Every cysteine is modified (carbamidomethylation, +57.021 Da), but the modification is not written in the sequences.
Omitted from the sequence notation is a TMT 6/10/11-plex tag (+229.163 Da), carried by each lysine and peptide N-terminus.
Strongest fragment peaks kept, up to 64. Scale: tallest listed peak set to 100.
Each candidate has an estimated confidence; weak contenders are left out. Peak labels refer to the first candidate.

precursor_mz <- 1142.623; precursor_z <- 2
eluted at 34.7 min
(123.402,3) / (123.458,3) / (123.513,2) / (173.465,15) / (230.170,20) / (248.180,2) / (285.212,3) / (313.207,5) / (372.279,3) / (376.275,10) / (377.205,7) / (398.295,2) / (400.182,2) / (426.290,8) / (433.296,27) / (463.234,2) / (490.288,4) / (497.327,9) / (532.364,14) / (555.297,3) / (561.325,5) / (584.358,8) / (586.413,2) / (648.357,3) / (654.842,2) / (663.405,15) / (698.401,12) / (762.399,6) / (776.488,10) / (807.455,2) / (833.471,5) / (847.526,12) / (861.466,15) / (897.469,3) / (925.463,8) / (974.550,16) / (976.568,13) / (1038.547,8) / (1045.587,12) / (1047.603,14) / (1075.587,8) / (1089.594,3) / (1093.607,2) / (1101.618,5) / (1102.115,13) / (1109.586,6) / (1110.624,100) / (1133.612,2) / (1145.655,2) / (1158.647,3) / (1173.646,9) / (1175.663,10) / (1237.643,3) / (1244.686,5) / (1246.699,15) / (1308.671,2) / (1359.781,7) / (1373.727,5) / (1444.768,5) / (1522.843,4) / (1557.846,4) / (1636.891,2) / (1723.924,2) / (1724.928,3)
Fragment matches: 1110.624 is parent-CH4SO^2+, 433.296 is y2, 230.170 is whole tag, 974.550 is b7-CH4SO, 663.405 is y4, 1246.699 is y10, 861.466 is b6-CH4SO, 532.364 is y3, 1047.603 is y8, 976.568 is y7, 698.401 is b5-CH4SO, 847.526 is y6, 1045.587 is b8-CH4SO, 1175.663 is y9, 376.275 is y1, 776.488 is y5, 497.327 is b3-CH4SO, 1173.646 is b9-CH4SO, 426.290 is b2-CH4SO, 584.358 is b4-CH4SO, 1038.547 is b7, 925.463 is b6, 377.205 is b1, 1359.781 is y11, 762.399 is b5, 1109.586 is b8, 1444.768 is b12-CH4SO, 1244.686 is b10-CH4SO, 1373.727 is b11-CH4SO, 561.325 is b3, 490.288 is b2, 1557.846 is b13-CH4SO, 1522.843 is y12, 1237.643 is b9, 648.357 is b4, 1724.928 is y14 iso1, 897.469 is a6, 1133.612 is parent-H2O^2+, 1636.891 is y13, 1308.671 is b10, 400.182 is internal AQAE, 1723.924 is y14
Ranked matches:
* M[+15.9949]LASNYLAQAEALMVGK: 99%
Mods: oxidation on M1
Calculated monoisotopic mass: 2283.2373 Da
Backbone bonds with an ion: 16 of 16
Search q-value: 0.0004
Protein: Glucose-6-phosphate isomerase (CTHT_0035120, G0S6P5)

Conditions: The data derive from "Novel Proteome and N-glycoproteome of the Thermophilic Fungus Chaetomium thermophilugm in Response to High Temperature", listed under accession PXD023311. The sample was taken from Thermochaetoides thermophila. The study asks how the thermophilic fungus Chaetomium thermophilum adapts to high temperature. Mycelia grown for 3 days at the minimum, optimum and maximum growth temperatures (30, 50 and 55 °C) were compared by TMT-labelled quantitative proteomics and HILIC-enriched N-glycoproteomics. Conditions of this sample: strain: CGMCC 3.17990; material: mycelium; medium: CCM medium; time: 3 days growth; temperature: 30, 50 and 55 °C mixed in one TMT set; fraction: 2. Digestion: trypsin. Mass spectrometer: Q Exactive Plus. Fragmentation method: HCD.